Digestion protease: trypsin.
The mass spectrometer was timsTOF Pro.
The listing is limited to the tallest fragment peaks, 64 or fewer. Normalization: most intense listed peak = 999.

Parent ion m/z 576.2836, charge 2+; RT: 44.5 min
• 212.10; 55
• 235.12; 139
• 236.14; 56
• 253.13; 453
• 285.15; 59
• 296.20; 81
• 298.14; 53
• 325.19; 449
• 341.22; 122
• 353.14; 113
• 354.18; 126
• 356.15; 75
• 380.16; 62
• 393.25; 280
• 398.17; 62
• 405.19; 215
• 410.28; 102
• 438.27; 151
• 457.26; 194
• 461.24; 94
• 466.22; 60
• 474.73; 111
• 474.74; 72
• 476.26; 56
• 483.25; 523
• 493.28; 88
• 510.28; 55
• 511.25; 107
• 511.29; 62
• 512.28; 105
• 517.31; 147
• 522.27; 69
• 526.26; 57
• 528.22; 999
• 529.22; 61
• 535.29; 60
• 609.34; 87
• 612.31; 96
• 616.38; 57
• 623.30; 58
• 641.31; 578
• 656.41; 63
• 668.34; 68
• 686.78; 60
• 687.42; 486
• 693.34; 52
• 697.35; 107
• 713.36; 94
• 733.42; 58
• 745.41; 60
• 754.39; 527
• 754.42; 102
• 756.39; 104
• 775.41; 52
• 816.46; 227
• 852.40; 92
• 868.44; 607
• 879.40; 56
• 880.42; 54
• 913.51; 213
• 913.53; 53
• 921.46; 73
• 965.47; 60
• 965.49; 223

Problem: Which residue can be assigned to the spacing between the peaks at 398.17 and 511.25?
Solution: The residue matching the gap of 113.08 is leucine or isoleucine (L/I), residue mass 113.08.

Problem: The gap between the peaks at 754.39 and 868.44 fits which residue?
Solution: Peak-to-peak difference 114.05; matches asparagine (N), residue mass 114.04.

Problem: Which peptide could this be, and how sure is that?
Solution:
1. DAPNLIC(+71.04)TPH | 0.99

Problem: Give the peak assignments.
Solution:
528.22 y4
868.44 y7
641.31 y5
754.39 y6
483.25 y8^2+
253.13 y2
325.19 internal-PNL
965.49 y8
438.27 internal-PNLI
235.12 y2-18
354.18 y3
341.22 internal-NLI
511.25 b5
612.31 internal-PNLIC(+71.04)
713.36 internal-PNLIC(+71.04)T
474.74 y8-17^2+
380.16 b4-18
398.17 b4
623.30 y5-18

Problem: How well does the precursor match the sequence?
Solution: That is an error of +7.4 ppm, since the calculated m/z is 576.2793.

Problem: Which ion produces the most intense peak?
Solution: The identity of the m/z 528.22 peak is y4: the last 4 residues (CTPH), charge 1+.

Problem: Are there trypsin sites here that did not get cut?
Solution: Count: 0.